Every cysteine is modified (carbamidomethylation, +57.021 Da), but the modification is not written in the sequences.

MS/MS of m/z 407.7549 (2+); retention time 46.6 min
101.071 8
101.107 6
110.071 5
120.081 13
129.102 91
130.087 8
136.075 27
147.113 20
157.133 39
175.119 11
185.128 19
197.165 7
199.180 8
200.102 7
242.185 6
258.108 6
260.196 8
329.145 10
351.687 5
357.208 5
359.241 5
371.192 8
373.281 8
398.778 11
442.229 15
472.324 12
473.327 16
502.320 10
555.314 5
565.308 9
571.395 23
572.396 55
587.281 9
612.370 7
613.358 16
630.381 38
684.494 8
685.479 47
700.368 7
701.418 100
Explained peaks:
y1 +K	147.11
y2 +I	260.20
y3 +L	373.28
y4 +E	502.32
y5 +Q	630.38
y6 +A	701.42
b2 +IA	185.13
b4 +QE	442.23
b5 +L	555.31
y1-H2O	129.10
y1-NH3	130.09
y2-H2O	242.19
y5-H2O	612.37
y5-NH3	613.36
a2	157.13
AQ internal	200.10
QE internal	258.11
AQE internal	329.15
QEL internal	371.19
imm(Q)	101.07
imm(K)	101.11
Possible peptides:
1. IAQELIK, 0.50
2. LAQELLK, 0.50

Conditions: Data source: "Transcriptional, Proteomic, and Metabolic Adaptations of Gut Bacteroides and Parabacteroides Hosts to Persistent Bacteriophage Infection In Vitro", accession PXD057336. Protease used: trypsin. The instrument in this experiment was Orbitrap Exploris 480; ions were fragmented by HCD.